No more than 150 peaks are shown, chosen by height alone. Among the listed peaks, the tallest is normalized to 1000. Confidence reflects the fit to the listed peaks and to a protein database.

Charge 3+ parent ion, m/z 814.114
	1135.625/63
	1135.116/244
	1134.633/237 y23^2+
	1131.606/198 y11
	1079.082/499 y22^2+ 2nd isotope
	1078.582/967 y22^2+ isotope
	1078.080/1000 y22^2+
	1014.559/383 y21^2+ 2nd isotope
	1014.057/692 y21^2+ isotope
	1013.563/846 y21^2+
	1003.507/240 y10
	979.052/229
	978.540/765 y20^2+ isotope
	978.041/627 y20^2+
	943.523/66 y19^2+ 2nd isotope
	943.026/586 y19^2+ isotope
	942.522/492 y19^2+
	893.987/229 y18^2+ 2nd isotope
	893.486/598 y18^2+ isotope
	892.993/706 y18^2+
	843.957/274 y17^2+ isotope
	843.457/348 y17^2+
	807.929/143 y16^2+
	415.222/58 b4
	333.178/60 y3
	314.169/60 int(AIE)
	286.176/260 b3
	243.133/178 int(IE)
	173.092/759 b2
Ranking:
1. TAIEAAVVALEAAVKGDDKAAIDAK | highly likely
Matched intensity: 95%
Cleavages seen: 11 of 24
Protein: Chaperone protein DnaK (dnaK, Q88DU2)
Neutral mass: 2439.320 Da
Order not fixed by the main ion series: T1-A2, L10-V14, G16-I22, D23-K25

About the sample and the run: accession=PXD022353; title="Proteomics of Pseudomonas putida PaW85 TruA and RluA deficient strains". The sample was obtained from Pseudomonas putida KT2440. Conditions of this sample: strain: PaW85 (KT2440 isogenic); material: whole cells; genotype: truA deletion; medium: M9 glucose + casamino acids; time: mid-log phase. Protease used: trypsin. Mass spectrometer used: LTQ Orbitrap XL.